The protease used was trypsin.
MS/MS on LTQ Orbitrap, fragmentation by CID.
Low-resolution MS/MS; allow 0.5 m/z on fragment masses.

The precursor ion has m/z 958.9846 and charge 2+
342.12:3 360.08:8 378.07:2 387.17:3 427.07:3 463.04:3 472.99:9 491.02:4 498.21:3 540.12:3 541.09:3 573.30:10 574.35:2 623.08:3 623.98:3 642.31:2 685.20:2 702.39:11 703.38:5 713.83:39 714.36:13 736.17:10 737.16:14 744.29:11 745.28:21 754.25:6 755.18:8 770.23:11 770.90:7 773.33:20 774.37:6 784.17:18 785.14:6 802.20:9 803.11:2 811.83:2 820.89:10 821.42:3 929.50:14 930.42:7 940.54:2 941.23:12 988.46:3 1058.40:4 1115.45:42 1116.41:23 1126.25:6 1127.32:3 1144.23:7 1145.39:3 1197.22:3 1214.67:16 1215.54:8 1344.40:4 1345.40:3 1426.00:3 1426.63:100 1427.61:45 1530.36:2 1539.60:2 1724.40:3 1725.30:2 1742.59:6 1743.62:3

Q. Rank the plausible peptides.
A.
1. EFTLPDVGEGVAEGELVR (prob. 99%)

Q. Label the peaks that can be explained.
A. y3 (387.17), y5 (573.30), y6 (702.39), y7 (773.33), y9 (929.50), y10 (1058.40), y11 (1115.45), y12 (1214.67), y14 (1426.63), y14++ (713.83), y15 (1539.60), y15++ (770.23), y16++ (820.89), b3 (378.07), b4 (491.02), b7 (802.20), b9 (988.46), b13 (1344.40), b17 (1742.59), y4-H2O (498.21), y7-H2O (755.18), b3-H2O (360.08), b4-H2O (472.99), b7-H2O (784.17), y5 iso1 (574.35), b7-H2O iso1 (785.14), b7 iso1 (803.11), y9 iso1 (930.42), y11 iso1 (1116.41), b13 iso1 (1345.40), y14 iso1 (1427.61), b17 iso1 (1743.62)

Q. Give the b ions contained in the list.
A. b3, b4, b7, b9, b13 and b17.

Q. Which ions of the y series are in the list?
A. y3, y5, y6, y7, y9, y10, y11, y12, y14, y15 and y16.

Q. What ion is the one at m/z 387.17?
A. It is y3 at m/z 387.17: the last 3 residues (LVR), charge 1+.

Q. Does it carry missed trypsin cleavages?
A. Zero missed sites.